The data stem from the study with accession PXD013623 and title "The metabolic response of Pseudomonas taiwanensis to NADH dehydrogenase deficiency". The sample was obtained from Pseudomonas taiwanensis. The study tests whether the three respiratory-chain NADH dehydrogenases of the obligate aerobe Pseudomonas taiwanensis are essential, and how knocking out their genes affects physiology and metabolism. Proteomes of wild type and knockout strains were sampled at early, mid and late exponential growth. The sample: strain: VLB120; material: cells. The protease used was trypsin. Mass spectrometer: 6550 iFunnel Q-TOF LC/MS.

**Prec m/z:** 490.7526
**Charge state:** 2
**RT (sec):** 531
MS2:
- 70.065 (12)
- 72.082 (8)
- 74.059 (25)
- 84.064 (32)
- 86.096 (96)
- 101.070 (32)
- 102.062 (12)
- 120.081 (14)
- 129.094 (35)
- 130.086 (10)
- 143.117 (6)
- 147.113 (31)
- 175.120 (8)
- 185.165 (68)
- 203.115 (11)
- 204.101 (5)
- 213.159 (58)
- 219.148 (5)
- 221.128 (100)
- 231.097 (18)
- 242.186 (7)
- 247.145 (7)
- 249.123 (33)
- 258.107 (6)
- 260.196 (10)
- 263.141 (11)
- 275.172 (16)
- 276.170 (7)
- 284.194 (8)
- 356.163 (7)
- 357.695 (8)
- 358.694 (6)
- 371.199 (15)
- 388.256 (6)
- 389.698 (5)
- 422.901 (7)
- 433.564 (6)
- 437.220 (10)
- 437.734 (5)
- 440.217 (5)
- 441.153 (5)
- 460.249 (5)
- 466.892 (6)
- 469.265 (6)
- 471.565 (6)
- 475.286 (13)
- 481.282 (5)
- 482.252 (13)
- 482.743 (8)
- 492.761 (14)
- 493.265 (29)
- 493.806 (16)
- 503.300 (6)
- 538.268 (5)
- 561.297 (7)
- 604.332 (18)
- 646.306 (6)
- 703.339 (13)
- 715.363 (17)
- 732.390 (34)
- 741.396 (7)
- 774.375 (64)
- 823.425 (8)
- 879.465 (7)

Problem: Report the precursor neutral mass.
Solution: Using (m/z − 1.00728) × 2, the mass is 979.491 Da.

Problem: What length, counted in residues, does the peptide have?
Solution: 8 amino acid residues.

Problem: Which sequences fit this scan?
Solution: TFQESLQK
Confidence: 99%
Alternatives: -

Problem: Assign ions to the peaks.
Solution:
74.059	a1
86.096	imm(L/I)
101.070	imm(Q)
120.081	imm(F)
130.086	y1-NH3
147.113	y1
221.128	a2
249.123	b2
258.107	int(QE)
275.172	y2
357.695	y6-H2O++
388.256	y3
475.286	y4
604.332	y5
715.363	y6-NH3
732.390	y6
879.465	y7

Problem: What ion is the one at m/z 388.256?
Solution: The ion observed at m/z 388.256 is y3. It represents the last 3 residues (LQK), charge 1+.